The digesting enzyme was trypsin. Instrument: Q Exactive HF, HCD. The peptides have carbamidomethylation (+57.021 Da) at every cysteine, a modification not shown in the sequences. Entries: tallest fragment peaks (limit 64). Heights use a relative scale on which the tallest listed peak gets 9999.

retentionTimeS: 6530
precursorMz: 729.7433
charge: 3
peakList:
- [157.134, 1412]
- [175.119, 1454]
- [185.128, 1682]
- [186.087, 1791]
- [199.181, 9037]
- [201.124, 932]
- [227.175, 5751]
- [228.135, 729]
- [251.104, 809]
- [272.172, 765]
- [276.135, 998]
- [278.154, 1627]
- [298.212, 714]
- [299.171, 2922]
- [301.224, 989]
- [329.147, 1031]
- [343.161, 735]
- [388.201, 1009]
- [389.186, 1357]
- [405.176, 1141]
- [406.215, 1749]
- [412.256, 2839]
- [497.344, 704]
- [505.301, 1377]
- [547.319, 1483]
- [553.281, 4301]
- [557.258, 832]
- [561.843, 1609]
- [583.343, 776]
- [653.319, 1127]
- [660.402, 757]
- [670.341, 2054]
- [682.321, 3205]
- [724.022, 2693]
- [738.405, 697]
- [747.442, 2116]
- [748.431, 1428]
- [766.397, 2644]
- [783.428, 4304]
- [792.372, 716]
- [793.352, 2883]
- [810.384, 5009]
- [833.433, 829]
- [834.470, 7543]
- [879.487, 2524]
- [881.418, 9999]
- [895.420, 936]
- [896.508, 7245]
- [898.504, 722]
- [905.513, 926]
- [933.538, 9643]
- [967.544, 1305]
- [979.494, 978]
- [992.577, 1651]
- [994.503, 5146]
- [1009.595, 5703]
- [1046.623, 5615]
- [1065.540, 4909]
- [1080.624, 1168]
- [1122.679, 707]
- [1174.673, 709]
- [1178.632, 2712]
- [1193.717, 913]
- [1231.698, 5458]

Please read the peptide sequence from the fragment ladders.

The neutral mass is 2186.208 Da for the 3+ precursor at m/z 729.7433.

y-ion series, C-terminus onward, starting at 19.018 (water plus a proton):
y2 278.154: +259.136 = a gap that may be K + M (this step gives no order)
y3 406.215: +128.061 = Q
y4 553.281: +147.066 = F
y5 682.321: +129.040 = E
y6 810.384: +128.063 = Q
y7 881.418: +71.034 = A
y8 994.503: +113.085 = L/I
y9 1065.540: +71.037 = A
y10 1178.632: +113.092 = L/I
MH+ minus the last y ion: 1008.58 = residues not identified by this step

b series, read from the N-terminus, starting from a proton (1.007):
b2 227.175: +226.168 = perhaps L/I + L/I
b? 583.343: +356.168 = residues not identified by this step
b? 783.428: +200.085 = a gap that may be A + E (this step gives no order)
b? 896.508: +113.080 = L/I
b? 1009.595: +113.087 = L/I
b? 1122.679: +113.084 = L/I
b? 1193.717: +71.038 = A

That gives [226.168 Da][356.168 Da][200.085 Da]LLLALAQEFQ[259.136 Da]; these steps do not settle the rest. Each L may be isoleucine.

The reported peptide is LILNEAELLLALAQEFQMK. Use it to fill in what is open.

226.168: LI, 226.168 by calculation
356.168: LNE, 356.170 by calculation
200.085: AE, 200.080 by calculation
259.136: MK, 259.135 by calculation
Whole peptide: calculated 2186.202 Da, measured 2186.208.

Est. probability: 99%
Peaks accounted for: 881.418 = y7 | 199.181 = a2 | 896.508 = b8 | 227.175 = b2 | 1009.595 = b9 | 994.503 = y8 | 810.384 = y6 | 1065.540 = y9 | 783.428 = b7 | 553.281 = y4 | 682.321 = y5 | 793.352 = y6-NH3 | 1178.632 = y10 | 766.397 = b7-NH3 | 879.487 = b8-NH3 | 406.215 = y3 | 185.128 = internal-LA | 992.577 = b9-NH3 | 278.154 = y2 | 157.134 = internal-LA-CO | 389.186 = y3-NH3 | 405.176 = internal-QEF | 329.147 = internal-AQE | 388.201 = y3-H2O | 276.135 = internal-FQ | 1193.717 = b11 | 583.343 = b5 | 228.135 = internal-LN | 792.372 = y6-H2O | 298.212 = internal-LLA | 1122.679 = b10